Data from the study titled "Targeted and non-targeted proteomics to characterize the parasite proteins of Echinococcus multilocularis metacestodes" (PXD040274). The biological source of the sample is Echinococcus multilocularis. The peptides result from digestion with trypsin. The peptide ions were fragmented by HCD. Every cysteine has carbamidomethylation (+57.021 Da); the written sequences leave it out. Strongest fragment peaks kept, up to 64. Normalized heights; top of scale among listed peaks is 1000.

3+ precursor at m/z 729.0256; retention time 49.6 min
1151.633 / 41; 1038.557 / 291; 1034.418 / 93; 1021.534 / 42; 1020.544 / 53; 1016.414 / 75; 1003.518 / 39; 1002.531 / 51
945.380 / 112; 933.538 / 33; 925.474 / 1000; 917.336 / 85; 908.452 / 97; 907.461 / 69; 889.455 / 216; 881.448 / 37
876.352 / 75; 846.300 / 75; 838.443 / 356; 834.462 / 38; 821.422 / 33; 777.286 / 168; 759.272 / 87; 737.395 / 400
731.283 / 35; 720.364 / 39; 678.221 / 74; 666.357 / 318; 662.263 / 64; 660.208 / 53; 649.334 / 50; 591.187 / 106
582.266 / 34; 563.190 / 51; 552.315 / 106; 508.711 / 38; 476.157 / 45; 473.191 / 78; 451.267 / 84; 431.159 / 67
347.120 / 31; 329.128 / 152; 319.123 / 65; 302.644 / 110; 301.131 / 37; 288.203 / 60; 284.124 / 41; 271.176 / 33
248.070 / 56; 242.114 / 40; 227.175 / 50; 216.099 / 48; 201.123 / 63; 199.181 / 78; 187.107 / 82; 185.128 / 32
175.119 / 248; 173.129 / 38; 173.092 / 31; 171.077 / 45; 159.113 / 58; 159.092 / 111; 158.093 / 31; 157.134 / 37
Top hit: VSCWEDVSALLSTANTYLR
Reliability: 0.99
Elemental formula: C95H149N25O32S
Monoisotopic mass: 2184.0521 Da
Matched intensity: 82%
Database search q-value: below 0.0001
Protein match: Carboxymethylenebutenolidase homolog (EmuJ_000517350, A0A068XZM5)
Protein positions: 118-136
Organism: Echinococcus multilocularis
Assigned peaks: 157.134 = int AL-CO; 158.093 = y1-NH3; 159.092 = imm(W); 159.113 = a2; 173.092 = int TA; 173.129 = int LS-CO; 175.119 = y1; 185.128 = int AL; 187.107 = b2; 199.181 = int LL-CO; 201.123 = int LS; 216.099 = int NT; 227.175 = int LL; 248.070 = int SC; 271.176 = y2-NH3; 288.203 = y2; 319.123 = int CW-CO; 329.128 = b3-H2O; 347.120 = int CW; 431.159 = int WED; 451.267 = y3; 476.157 = int CWE; 552.315 = y4; 563.190 = int SCWE; 591.187 = int CWED; 649.334 = y5-NH3; 662.263 = b5; 666.357 = y5; 720.364 = y6-NH3; 737.395 = y6; 759.272 = b6-H2O; 777.286 = b6; 821.422 = y7-NH3; 838.443 = y7; 876.352 = b7; 907.461 = y8-H2O; 908.452 = y8-NH3; 925.474 = y8; 945.380 = b8-H2O; 1016.414 = b9-H2O; 1020.544 = y9-H2O; 1021.534 = y9-NH3; 1034.418 = b9; 1038.557 = y9; 1151.633 = y10